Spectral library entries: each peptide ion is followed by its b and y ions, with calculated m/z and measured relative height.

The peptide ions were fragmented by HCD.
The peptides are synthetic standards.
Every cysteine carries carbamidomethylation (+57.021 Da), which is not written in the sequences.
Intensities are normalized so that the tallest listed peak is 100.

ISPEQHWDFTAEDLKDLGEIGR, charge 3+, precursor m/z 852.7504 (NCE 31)
{175.119, 10} = y1 | {201.123, 18} = b2 | {232.140, 8} = y2 |
{345.224, 22} = y3 | {444.251, 24} = y8^2+ | {474.267, 5} = y4 |
{500.793, 27} = y9^2+ | {531.289, 43} = y5 | {555.277, 1} = b5 |
{558.306, 10} = y10^2+ | {621.283, 4} = b10^2+ | {622.828, 8} = y11^2+ |
{644.373, 57} = y6 | {658.346, 9} = y12^2+ | {692.336, 6} = b6 |
{708.870, 6} = y13^2+ | {759.400, 100} = y7 | {778.836, 4} = b13^2+ |
{782.404, 13} = y14^2+ | {839.918, 19} = y15^2+ | {878.416, 5} = b7 |
{887.495, 37} = y8 | {932.957, 37} = y16^2+ | {956.939, 4} = b16^2+ |
{993.442, 6} = b8 | {1000.579, 19} = y9 | {1001.487, 32} = y17^2+ |
{1013.481, 1} = b17^2+ | {1065.516, 6} = y18^2+ | {1115.605, 15} = y10 |
{1130.037, 8} = y19^2+ | {1140.511, 3} = b9 | {1178.564, 16} = y20^2+ |
{1222.080, 3} = y21^2+ | {1241.559, 4} = b10 | {1244.648, 11} = y11 |
{1312.596, 3} = b11 | {1315.685, 9} = y12 | {1416.733, 5} = y13 |
{1441.638, 4} = b12 | {1556.665, 8} = b13 | {1563.801, 4} = y14 |
{1669.749, 3} = b14 | {1678.828, 5} = y15 | {1864.908, 3} = y16

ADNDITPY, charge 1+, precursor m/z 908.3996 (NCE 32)
{182.081, 9} = y1 | {187.071, 11} = b2 | {279.134, 100} = y2 |
{301.114, 18} = b3 | {380.182, 47} = y3 | {416.141, 93} = b4 |
{529.225, 12} = b5 | {630.273, 22} = b6

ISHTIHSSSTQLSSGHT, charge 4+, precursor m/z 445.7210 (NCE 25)
{120.066, 13} = y1 | {129.066, 5} = y2^2+ | {201.093, 2} = y4^2+ |
{201.123, 9} = b2 | {244.609, 8} = y5^2+ | {257.124, 9} = y2 |
{301.151, 6} = y6^2+ | {314.146, 8} = y3 | {338.182, 2} = b3 |
{345.190, 7} = b6^2+ | {388.706, 3} = b7^2+ | {393.863, 3} = b11^3+ |
{401.178, 33} = y4 | {431.558, 3} = b12^3+ | {432.222, 8} = b8^2+ |
{439.230, 6} = b4 | {460.569, 4} = b13^3+ | {475.738, 14} = b9^2+ |
{488.210, 100} = y5 | {526.262, 29} = b10^2+ | {552.314, 3} = b5 |
{590.291, 62} = b11^2+ | {601.294, 30} = y6 | {646.833, 5} = b12^2+ |
{690.349, 5} = b13^2+ | {1051.517, 2} = b10

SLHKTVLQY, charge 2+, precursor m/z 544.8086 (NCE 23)
{182.081, 13} = y1 | {201.123, 7} = b2 | {310.140, 20} = y2 |
{338.182, 14} = b3 | {390.242, 6} = b7^2+ | {423.224, 7} = y3 |
{444.751, 81} = y7^2+ | {454.272, 100} = b8^2+ | {466.277, 4} = b4 |
{501.293, 4} = y8^2+ | {522.292, 5} = y4 | {567.325, 4} = b5 |
{623.340, 2} = y5 | {666.393, 10} = b6 | {751.435, 18} = y6 |
{779.477, 32} = b7 | {888.494, 19} = y7 | {907.536, 14} = b8

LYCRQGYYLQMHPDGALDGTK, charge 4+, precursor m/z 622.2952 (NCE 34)
{147.113, 33} = y1 | {248.160, 11} = y2 | {277.155, 10} = b2 |
{305.182, 38} = y3 | {420.209, 13} = y4 | {437.219, 10} = y9^2+ |
{471.219, 5} = b7^2+ | {505.749, 14} = y10^2+ | {533.293, 6} = y5 |
{552.750, 3} = b8^2+ | {570.271, 7} = y15^3+ | {571.269, 3} = y11^2+ |
{593.286, 3} = b4 | {628.284, 2} = b15^3+ | {635.298, 4} = y12^2+ |
{661.352, 20} = y7 | {673.322, 5} = b10^2+ | {691.840, 13} = y13^2+ |
{721.345, 3} = b5 | {737.342, 39} = y19^3+ | {773.372, 14} = y14^2+ |
{776.378, 16} = y8 | {778.366, 16} = b6 | {791.697, 28} = y20^3+ |
{873.431, 100} = y9 | {941.430, 21} = b7 | {977.440, 4} = b16^2+ |
{1010.490, 12} = y10 | {1104.493, 9} = b8 | {1105.510, 9} = y19^2+ |
{1141.531, 5} = y11 | {1217.577, 2} = b9

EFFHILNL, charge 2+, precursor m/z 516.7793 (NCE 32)
{132.102, 19} = y1 | {246.145, 27} = y2 | {277.118, 3} = b2 |
{359.229, 2} = y3 | {424.187, 7} = b3 | {561.246, 93} = b4 |
{674.330, 100} = b5 | {787.414, 28} = b6 | {901.457, 7} = b7

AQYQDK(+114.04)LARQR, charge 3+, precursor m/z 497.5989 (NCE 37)
{175.119, 11} = y1 | {200.103, 22} = b2 | {265.662, 2} = y4^2+ |
{303.178, 6} = y2 | {322.204, 2} = y5^2+ | {363.166, 1} = b3 |
{443.272, 43} = y6^2+ | {500.786, 18} = y7^2+ | {530.316, 2} = y4 |
{564.815, 29} = y8^2+ | {646.347, 100} = y9^2+ | {710.376, 4} = y10^2+ |
{885.538, 1} = y6 | {1000.565, 2} = y7

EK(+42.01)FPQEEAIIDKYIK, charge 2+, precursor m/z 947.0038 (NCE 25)
{147.113, 5} = y1 | {260.197, 3} = y2 | {300.155, 43} = b2 |
{423.260, 8} = y3 | {447.224, 47} = b3 | {551.355, 13} = y4 |
{666.382, 11} = y5 | {723.896, 81} = y12^2+ | {779.466, 10} = y6 |
{797.430, 71} = y13^2+ | {817.409, 4} = b13^2+ | {873.951, 2} = b14^2+ |
{882.483, 7} = y14^2+ | {892.550, 7} = y7 | {963.587, 12} = y8 |
{1001.457, 3} = b8 | {1092.630, 12} = y9 | {1114.542, 4} = b9 |
{1221.672, 11} = y10 | {1227.626, 2} = b10 | {1349.731, 6} = y11 |
{1446.784, 100} = y12 | {1593.852, 19} = y13

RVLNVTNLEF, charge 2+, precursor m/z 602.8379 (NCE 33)
{166.086, 36} = y1 | {256.177, 2} = b2 | {291.690, 3} = b5^2+ |
{295.129, 4} = y2 | {342.214, 6} = b6^2+ | {369.261, 5} = b3 |
{399.235, 2} = b7^2+ | {455.777, 17} = b8^2+ | {483.304, 22} = b4 |
{582.372, 34} = b5 | {683.420, 18} = b6 | {797.463, 100} = b7 |
{910.547, 40} = b8 | {1039.589, 28} = b9

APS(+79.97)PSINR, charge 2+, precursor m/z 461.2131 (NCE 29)
{169.097, 14} = b2 | {175.119, 24} = y1 | {289.162, 12} = y2 |
{293.669, 14} = y5^2+ | {336.096, 21} = b3 | {402.246, 10} = y3 |
{425.695, 100} = y7^2+ | {489.278, 13} = y4 | {586.331, 94} = y5 |
{753.329, 13} = y6

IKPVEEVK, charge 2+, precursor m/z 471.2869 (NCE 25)
{242.186, 28} = b2 | {246.181, 4} = y2 | {350.697, 12} = y6^2+ |
{414.745, 8} = y7^2+ | {504.266, 1} = y4 | {696.393, 1} = b6 |
{700.388, 100} = y6

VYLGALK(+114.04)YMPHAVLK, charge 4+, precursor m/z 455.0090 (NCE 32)
{147.113, 25} = y1 | {260.197, 23} = y2 | {263.139, 31} = b2 |
{284.184, 5} = y5^2+ | {332.711, 24} = y6^2+ | {359.265, 11} = y3 |
{376.223, 2} = b3 | {398.231, 4} = y7^2+ | {400.890, 2} = y9^3+ |
{430.302, 21} = y4 | {433.245, 3} = b4 | {438.585, 7} = y10^3+ |
{462.264, 9} = y11^3+ | {479.763, 8} = y8^2+ | {481.271, 5} = y12^3+ |
{504.282, 4} = b5 | {567.361, 16} = y5 | {573.320, 2} = y14^3+ |
{600.832, 25} = y9^2+ | {657.374, 18} = y10^2+ | {664.414, 100} = y6 |
{692.892, 17} = y11^2+ | {721.403, 27} = y12^2+ | {795.455, 29} = y7 |
{958.518, 56} = y8 | {1200.656, 9} = y9